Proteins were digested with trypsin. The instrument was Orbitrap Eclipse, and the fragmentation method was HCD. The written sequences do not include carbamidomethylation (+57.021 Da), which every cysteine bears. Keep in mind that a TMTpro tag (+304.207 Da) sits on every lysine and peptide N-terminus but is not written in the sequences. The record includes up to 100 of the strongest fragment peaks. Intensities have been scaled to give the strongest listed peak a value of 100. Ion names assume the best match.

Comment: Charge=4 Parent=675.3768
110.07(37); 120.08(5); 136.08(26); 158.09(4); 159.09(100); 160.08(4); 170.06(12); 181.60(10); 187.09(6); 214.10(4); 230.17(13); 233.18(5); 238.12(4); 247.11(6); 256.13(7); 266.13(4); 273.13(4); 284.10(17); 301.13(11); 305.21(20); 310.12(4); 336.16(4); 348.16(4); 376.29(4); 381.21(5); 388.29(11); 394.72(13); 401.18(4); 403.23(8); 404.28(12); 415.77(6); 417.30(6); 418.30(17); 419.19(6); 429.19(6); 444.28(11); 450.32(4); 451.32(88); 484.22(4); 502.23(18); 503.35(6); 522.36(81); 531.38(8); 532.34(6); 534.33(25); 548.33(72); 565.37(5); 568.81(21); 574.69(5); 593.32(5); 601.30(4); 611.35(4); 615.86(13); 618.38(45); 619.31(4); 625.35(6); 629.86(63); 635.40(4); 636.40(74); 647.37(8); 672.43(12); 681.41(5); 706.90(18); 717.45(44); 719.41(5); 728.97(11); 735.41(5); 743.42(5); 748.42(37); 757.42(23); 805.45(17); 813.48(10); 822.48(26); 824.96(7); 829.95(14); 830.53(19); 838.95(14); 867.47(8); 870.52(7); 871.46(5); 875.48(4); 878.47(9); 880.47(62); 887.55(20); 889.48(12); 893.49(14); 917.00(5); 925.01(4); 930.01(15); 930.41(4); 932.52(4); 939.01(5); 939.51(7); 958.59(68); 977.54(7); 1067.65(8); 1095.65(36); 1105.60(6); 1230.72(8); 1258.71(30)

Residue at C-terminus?
K, that is, lysine.

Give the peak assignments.
451.32: y1 +K
522.36: y2 +A
636.40: y3 +N
822.48: y4 +W
404.28: b1 +V
503.35: b2 +V
618.38: b3 +D
717.45: b4 +V
830.53: b5 +I
887.55: b6 +G
958.59: b7 +A
1095.65: b8 +H
548.33: b8^2
1258.71: b9 +Y
629.86: b9^2
706.90: b11^2 +PG
757.42: b12^2 +T
838.95: b13^2 +Y
889.48: b14^2 +T
939.01: b15^2 +V
805.45: y4-NH3
403.23: y4-NH3^2
748.42: b12-H2O^2
829.95: b13-H2O^2
880.47: b14-H2O^2
930.01: b15-H2O^2
376.29: a1
1067.65: a8
1230.72: a9
238.12: int. PGT-H2O
256.13: int. PGT
266.13: int. GAH
273.13: int. HY-CO
301.13: int. HY
419.19: int. YPGT
429.19: int. GAHY
619.31: int. PGTYTV
110.07: imm H
136.08: imm Y
159.09: imm W
305.21: tag ion
939.51: b15^2 isotope

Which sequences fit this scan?
VVDVIGAHYPGTYTVWNAK, probability 99%

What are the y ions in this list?
y1, y2, y3 and y4.

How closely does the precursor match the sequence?
Calculated m/z 675.3767 implies an error of +0.2 ppm.